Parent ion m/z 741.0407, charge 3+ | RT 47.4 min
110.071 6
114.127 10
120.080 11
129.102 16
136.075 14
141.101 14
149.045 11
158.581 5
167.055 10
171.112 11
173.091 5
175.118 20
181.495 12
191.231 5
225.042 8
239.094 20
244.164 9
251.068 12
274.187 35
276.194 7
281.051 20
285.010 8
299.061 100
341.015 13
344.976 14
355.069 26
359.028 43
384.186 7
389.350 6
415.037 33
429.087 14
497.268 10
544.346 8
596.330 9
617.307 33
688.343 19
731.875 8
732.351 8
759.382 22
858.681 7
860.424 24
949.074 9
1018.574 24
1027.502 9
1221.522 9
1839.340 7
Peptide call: APTNIVYKIDDMTAAPMDVR - firm, 99%
Modified residues: none | Precursor error: +3.8 ppm | Intensity explained: 28% | Backbone bonds with an ion: 9 of 19 | Observed mass: 2220.100 Da
Fragment matches: 274.187 y2 | 617.307 y5 | 860.424 y8 | 759.382 y7 | 175.118 y1 | 688.343 y6 | 141.101 a2 | 136.075 imm Y | 497.268 b5 | 1221.522 y11 | 384.186 b4

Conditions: Material from Homo sapiens was analysed. Conditions of this sample: strain: J-Lat 10.6 (latently HIV-1-infected Jurkat); material: cell lysate; extract: RNA pull-down eluate. Proteins were digested with trypsin. The instrument was Orbitrap Fusion Lumos, and the fragmentation method was HCD.